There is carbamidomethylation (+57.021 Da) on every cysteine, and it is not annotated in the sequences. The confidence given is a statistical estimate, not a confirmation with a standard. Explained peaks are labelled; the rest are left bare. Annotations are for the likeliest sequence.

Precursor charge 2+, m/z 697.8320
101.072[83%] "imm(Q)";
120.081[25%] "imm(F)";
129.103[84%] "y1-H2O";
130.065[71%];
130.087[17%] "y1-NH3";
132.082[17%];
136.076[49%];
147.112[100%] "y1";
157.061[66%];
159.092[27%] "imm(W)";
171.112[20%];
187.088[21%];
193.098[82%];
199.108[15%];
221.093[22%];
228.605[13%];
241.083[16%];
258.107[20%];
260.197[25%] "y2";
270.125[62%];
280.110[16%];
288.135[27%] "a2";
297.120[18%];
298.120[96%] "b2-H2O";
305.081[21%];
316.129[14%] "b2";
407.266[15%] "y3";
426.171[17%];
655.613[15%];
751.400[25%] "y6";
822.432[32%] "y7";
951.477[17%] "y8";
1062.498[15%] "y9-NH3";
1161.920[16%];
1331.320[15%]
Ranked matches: {"EWQEATNEFLK": "secure"}
Elemental formula: C63H91N15O21 | Theoretical neutral mass: 1393.6514 Da | Error: -1.4 ppm | Matched intensity: 50% | Organism: Sordaria macrospora | Measured neutral mass: 1393.649 Da

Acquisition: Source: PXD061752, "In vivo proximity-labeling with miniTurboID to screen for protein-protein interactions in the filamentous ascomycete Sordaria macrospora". The sample under study is from Sordaria macrospora. Sample conditions: material: mycelium, biotin affinity-enriched proteins; medium: Biomalt maize medium. The peptides result from digestion with trypsin. Data acquired on Q Exactive HF. The peak lists were processed by MaxQuant, which moves fragments of known charge to their 1+ m/z.